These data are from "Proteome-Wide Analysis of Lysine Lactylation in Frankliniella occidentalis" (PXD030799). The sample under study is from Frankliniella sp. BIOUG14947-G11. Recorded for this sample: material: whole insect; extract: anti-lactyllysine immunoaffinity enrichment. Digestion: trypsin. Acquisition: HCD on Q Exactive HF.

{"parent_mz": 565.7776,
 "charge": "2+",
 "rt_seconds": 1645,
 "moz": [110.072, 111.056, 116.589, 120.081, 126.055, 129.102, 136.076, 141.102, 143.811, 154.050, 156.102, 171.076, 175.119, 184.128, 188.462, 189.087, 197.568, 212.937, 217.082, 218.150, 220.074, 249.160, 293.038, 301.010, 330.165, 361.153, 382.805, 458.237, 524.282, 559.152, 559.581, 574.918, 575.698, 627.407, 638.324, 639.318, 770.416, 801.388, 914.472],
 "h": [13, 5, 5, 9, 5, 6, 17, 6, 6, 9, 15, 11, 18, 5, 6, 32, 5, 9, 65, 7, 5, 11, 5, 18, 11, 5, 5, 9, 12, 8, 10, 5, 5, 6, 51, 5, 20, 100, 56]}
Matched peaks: 136.08 [Imm-Y], 175.12 [y(1)], 189.09 [a(2)], 217.08 [b(2)], 330.17 [b(3)], 524.28 [y(3)], 638.32 [y(4)], 801.39 [y(5)], 914.47 [y(6)]
Match: SEIYNYK(cm)R (moderate)
Neutral mass: 1129.541 Da